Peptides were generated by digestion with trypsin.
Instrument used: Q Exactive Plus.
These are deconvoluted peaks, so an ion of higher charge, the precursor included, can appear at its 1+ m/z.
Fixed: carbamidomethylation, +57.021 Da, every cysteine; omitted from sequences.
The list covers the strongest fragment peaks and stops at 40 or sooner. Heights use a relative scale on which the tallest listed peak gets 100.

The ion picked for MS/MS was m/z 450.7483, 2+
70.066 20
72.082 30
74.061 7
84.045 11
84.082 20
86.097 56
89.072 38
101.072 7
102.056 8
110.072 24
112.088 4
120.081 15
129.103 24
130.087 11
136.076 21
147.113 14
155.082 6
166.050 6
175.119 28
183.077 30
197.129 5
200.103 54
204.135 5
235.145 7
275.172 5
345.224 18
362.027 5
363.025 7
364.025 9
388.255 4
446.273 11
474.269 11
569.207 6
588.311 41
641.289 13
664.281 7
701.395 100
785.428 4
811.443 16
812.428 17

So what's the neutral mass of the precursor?
Evaluating 2 × (m/z − 1.00728) gives 899.482 Da.

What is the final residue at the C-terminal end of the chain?
It is arginine (R).

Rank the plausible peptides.
  AQLNEGLR, secure

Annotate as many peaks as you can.
84.05 E-18 immonium
86.10 L/I immonium
101.07 Q immonium
102.06 E immonium
112.09 R-17 immonium
175.12 y1
183.08 b2-17
200.10 b2
345.22 y3
474.27 y4
588.31 y5
701.40 y6
811.44 y7-18
812.43 y7-17

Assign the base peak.
Peak m/z 701.395 -> y6: the last 6 residues (LNEGLR), charge 1+.

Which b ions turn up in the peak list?
b2.

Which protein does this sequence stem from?
DNA polymerase III subunit delta (holA, A0A144DED7), residues 12 to 19 (shared; other genes: 6).